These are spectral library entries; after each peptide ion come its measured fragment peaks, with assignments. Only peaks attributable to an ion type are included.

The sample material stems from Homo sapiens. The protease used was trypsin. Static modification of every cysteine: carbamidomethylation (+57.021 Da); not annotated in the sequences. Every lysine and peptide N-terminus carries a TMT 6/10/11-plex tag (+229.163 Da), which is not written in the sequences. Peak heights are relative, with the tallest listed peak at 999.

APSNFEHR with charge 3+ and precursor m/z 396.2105
• mz=301.207 int=999 (b1)
• mz=120.081 int=676 (imm. F)
• mz=312.178 int=464 (y2)
• mz=175.119 int=438 (y1)
• mz=110.072 int=351 (imm. H)
• mz=230.171 int=292 (intact tag)
• mz=485.293 int=245 (b3)
• mz=273.213 int=240 (a1)
• mz=599.336 int=181 (b4)
• mz=467.282 int=154 (b3-H2O)
• mz=441.221 int=140 (y3)
• mz=457.297 int=107 (a3)
• mz=588.288 int=103 (y4)
• mz=423.211 int=91 (y3-H2O)
• mz=571.340 int=75 (a4)
• mz=249.097 int=74 (internal-EH-H2O)
• mz=158.092 int=64 (y1-NH3)
• mz=294.167 int=51 (y2-H2O)
• mz=102.055 int=42 (imm. E)
• mz=112.087 int=42 (imm. R-NH3)
• mz=267.109 int=41 (internal-EH)
• mz=398.260 int=40 (b2)
• mz=772.337 int=33 (y6-NH3)
• mz=685.307 int=33 (y5-NH3)
• mz=702.327 int=26 (y5)
• mz=212.108 int=21 (y3-H2O²⁺)
• mz=581.326 int=20 (b4-H2O)
Conf.: high

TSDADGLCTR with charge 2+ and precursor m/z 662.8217
• mz=606.303 int=999 (y5)
• mz=175.119 int=408 (y1)
• mz=230.170 int=402 (intact tag)
• mz=719.341 int=386 (b5)
• mz=776.363 int=381 (b6)
• mz=533.276 int=348 (b3)
• mz=792.369 int=295 (y7)
• mz=889.447 int=180 (b7)
• mz=133.043 int=171 (imm. C(cam))
• mz=419.170 int=151 (y3-NH3)
• mz=861.454 int=130 (a7)
• mz=331.218 int=109 (b1)
• mz=276.166 int=103 (y2)
• mz=158.092 int=102 (y1-NH3)
• mz=303.222 int=91 (a1)
• mz=604.316 int=89 (b4)
• mz=112.087 int=83 (imm. R-NH3)
• mz=259.140 int=83 (y2-NH3)
• mz=994.421 int=69 (y9)
• mz=262.087 int=43 (internal-CT)
• mz=436.198 int=30 (y3)
• mz=390.255 int=29 (a2)
• mz=234.090 int=29 (internal-CT-CO)
• mz=418.249 int=28 (b2)
• mz=907.398 int=24 (y8)
• mz=704.306 int=22 (y6-NH3)
• mz=331.141 int=21 (internal-GLC)
• mz=871.443 int=20 (b7-H2O)
• mz=653.820 int=19 (precursor-H2O²⁺)
• mz=589.276 int=19 (y5-NH3)
• mz=157.109 int=19 (y1-H2O)
• mz=758.346 int=19 (b6-H2O)
Conf.: high

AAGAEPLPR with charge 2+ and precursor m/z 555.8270
• mz=629.346 int=999 (b5)
• mz=482.308 int=877 (y4)
• mz=255.145 int=680 (y2-NH3)
• mz=230.170 int=516 (intact tag)
• mz=500.303 int=414 (b4)
• mz=272.172 int=324 (y2)
• mz=175.119 int=323 (y1)
• mz=301.207 int=234 (b1)
• mz=726.400 int=214 (b6)
• mz=810.444 int=181 (y8)
• mz=601.350 int=168 (a5)
• mz=429.267 int=162 (b3)
• mz=273.212 int=154 (a1)
• mz=839.489 int=145 (b7)
• mz=811.486 int=138 (a7)
• mz=472.309 int=128 (a4)
• mz=372.244 int=123 (b2)
• mz=158.092 int=115 (y1-NH3)
• mz=112.087 int=112 (imm. R-NH3)
• mz=465.282 int=86 (y4-NH3)
• mz=183.149 int=79 (internal-PL-CO)
• mz=739.410 int=78 (y7)
• mz=102.055 int=66 (imm. E)
• mz=344.250 int=58 (a2)
• mz=211.145 int=27 (internal-PL)
• mz=368.231 int=23 (y3-NH3)
• mz=200.103 int=20 (internal-AGA)
Conf.: high

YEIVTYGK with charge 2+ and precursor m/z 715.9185
• mz=230.170 int=999 (intact tag)
• mz=522.276 int=909 (b2)
• mz=697.407 int=487 (y4)
• mz=635.360 int=460 (b3)
• mz=433.298 int=334 (y2)
• mz=734.429 int=303 (b4)
• mz=596.363 int=274 (y3)
• mz=393.232 int=210 (b1)
• mz=376.276 int=205 (y1)
• mz=835.476 int=200 (b5)
• mz=796.473 int=192 (y5)
• mz=494.282 int=158 (a2)
• mz=607.367 int=154 (a3)
• mz=365.239 int=126 (a1)
• mz=909.561 int=75 (y6)
• mz=817.467 int=66 (b5-H2O)
• mz=136.075 int=51 (imm. Y)
• mz=1038.602 int=40 (y7)
• mz=1055.570 int=38 (b7)
Conf.: high